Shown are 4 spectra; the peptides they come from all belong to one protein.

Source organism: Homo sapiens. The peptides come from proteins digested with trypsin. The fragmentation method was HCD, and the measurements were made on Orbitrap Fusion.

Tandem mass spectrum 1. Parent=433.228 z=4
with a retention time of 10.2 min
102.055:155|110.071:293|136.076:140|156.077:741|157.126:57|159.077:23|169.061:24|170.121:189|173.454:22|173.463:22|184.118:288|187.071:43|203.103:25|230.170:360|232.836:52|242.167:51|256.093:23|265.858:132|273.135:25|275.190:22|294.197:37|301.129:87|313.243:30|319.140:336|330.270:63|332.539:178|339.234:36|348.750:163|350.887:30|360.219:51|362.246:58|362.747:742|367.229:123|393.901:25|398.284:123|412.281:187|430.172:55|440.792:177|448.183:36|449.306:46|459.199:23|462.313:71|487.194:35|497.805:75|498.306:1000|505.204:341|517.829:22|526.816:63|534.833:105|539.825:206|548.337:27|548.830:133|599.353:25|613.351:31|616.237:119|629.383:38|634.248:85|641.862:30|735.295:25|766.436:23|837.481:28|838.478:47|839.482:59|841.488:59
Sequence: [+229.1629]-HK[+229.1629]VGDTEGEYH
Match probability: 99%
Not ruled out: none close
Labelled peaks: E immonium at 102.06, H immonium at 110.07, Y immonium at 136.08, y1+ at 156.08, internal EG-CO at 159.08, internal EG-H2O at 169.06, b1++ at 184.12, internal EG at 187.07, whole tag at 230.17, b2+++ at 242.17, b3+++ at 275.19, b4+++ at 294.20, y2-H2O+ at 301.13, y2+ at 319.14, b5+++ at 332.54, a1+ at 339.23, b2++ at 362.75, b1+ at 367.23, b3++ at 412.28, y3-H2O+ at 430.17, b4++ at 440.79, y3+ at 448.18, y4-H2O+ at 487.19, b5++ at 498.31, y4+ at 505.20, b6-H2O++ at 539.83, b6++ at 548.83, b7++ at 613.35, y5-H2O+ at 616.24, internal K[+229.1629]VGD at 629.38, y5+ at 634.25, b8++ at 641.86, y6+ at 735.30

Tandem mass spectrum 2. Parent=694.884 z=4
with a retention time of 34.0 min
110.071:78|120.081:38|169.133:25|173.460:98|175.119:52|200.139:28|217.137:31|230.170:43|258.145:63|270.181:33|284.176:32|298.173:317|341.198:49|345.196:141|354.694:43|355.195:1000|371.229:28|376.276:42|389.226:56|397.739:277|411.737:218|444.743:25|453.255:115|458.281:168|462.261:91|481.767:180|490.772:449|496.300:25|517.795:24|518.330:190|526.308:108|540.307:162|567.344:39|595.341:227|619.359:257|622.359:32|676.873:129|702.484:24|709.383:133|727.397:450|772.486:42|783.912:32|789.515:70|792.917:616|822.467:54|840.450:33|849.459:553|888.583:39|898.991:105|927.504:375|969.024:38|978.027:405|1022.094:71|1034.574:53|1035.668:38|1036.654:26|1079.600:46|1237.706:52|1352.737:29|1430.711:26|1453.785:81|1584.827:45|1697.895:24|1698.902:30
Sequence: [+229.1629]-N[+0.9840]LHNITGVLMTDSDFVSAVK[+229.1629]R
Match probability: 99%
Not ruled out: none close
Labelled peaks: H immonium at 110.07, F immonium at 120.08, y1+ at 175.12, whole tag at 230.17, internal TGV at 258.15, internal GVL at 270.18, b3++ at 298.17, b1+ at 345.20, b4++ at 355.20, internal ITGV at 371.23, b5++ at 411.74, b6-H2O++ at 453.26, b2+ at 458.28, b6++ at 462.26, b7-H2O++ at 481.77, b7++ at 490.77, y7++ at 518.33, b8++ at 540.31, a3+ at 567.34, b3+ at 595.34, y9++ at 619.36, y10++ at 676.87, y4+ at 702.48, b4+ at 709.38, y11++ at 727.40, y5-NH3+ at 772.49, y12-H2O++ at 783.91, y5+ at 789.52, y12++ at 792.92, b5+ at 822.47, y13-H2O++ at 840.45, y13++ at 849.46, y6+ at 888.58, y14++ at 898.99, y15++ at 927.50, y16-H2O++ at 969.02, y16++ at 978.03, y17++ at 1034.57, b8+ at 1079.60, y9+ at 1237.71, y10+ at 1352.74, y11+ at 1453.79, y12+ at 1584.83, y13+ at 1697.90, y13+ 13C at 1698.90

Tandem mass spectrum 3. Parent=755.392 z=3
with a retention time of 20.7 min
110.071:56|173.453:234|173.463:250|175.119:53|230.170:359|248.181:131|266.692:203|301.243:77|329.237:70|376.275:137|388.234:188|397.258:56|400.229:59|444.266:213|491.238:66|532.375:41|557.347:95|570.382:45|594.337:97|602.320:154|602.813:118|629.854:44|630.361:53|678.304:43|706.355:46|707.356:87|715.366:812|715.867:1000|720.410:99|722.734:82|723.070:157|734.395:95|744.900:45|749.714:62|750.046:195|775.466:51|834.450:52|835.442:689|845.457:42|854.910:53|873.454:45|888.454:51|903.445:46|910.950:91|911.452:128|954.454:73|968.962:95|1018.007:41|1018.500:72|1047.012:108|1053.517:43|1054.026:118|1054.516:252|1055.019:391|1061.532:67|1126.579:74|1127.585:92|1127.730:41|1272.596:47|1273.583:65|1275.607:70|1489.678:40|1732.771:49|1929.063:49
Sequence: [+229.1629]-VDLYN[+0.9840]PEGQQDQDRK[+229.1629]
Match probability: 99%
Not ruled out: none close
Labelled peaks: whole tag at 230.17, y2++ at 266.69, a1+ at 301.24, b1+ at 329.24, y1+ at 376.28, y4++ at 388.23, b2+ at 444.27, y2+ at 532.38, b3+ at 557.35, y8++ at 602.32, y10-H2O++ at 706.36, y10++ at 715.37, y10++ 13C at 715.87, b4+ at 720.41, p-NH3+++ at 749.71, y4+ at 775.47, b5+ at 835.44, y5-NH3+ at 873.45, y13++ at 910.95, y13++ 13C at 911.45, b7+ at 1061.53, b11+ at 1489.68, b13+ at 1732.77

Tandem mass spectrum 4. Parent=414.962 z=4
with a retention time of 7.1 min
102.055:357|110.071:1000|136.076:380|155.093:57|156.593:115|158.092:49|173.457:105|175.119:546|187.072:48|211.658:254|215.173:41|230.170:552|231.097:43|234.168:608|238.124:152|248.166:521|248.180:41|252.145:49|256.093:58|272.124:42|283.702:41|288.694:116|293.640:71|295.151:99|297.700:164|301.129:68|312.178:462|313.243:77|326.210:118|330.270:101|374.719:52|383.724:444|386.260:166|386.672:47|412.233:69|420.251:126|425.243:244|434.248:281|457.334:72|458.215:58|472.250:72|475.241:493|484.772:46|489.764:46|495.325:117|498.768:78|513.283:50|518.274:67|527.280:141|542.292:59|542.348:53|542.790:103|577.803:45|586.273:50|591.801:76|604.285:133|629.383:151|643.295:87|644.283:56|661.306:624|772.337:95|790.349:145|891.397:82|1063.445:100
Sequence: HK[+229.1629]VGDTEGEYHR
Match probability: 99%
Not ruled out: none close
Labelled peaks: E immonium at 102.06, H immonium at 110.07, Y immonium at 136.08, y2++ at 156.59, y1-NH3+ at 158.09, y1+ at 175.12, internal EG at 187.07, whole tag at 230.17, internal TE at 231.10, y3++ at 238.12, b2++ at 248.17, internal VGD at 272.12, b3-H2O++ at 288.69, y4-H2O++ at 293.64, y2-NH3+ at 295.15, b3++ at 297.70, internal YH at 301.13, y2+ at 312.18, b4++ at 326.21, b5-H2O++ at 374.72, b5++ at 383.72, y6-H2O++ at 386.67, b6-H2O++ at 425.24, b6++ at 434.25, internal K[+229.1629]V at 457.33, y3-NH3+ at 458.22, y3+ at 475.24, b7-H2O++ at 489.76, b2+ at 495.33, b7++ at 498.77, b8-H2O++ at 518.27, b8++ at 527.28, y4-H2O+ at 586.27, b9++ at 591.80, y4+ at 604.29, internal K[+229.1629]VGD at 629.38, y5-H2O+ at 643.30, y5-NH3+ at 644.28, y5+ at 661.31, y6-H2O+ at 772.34, y6+ at 790.35, y7+ at 891.40, y9+ at 1063.45

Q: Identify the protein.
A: A-kinase anchor protein 4 (AKAP4, Q5JQC9).

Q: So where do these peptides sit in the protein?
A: VDLYNPEGQQDQDRK (26-40), HKVGDTEGEYH (138-148), HKVGDTEGEYHR (138-149), NLHNITGVLMTDSDFVSAVKR (389-409).

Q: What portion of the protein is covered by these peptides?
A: 6% (48 of 854 residues).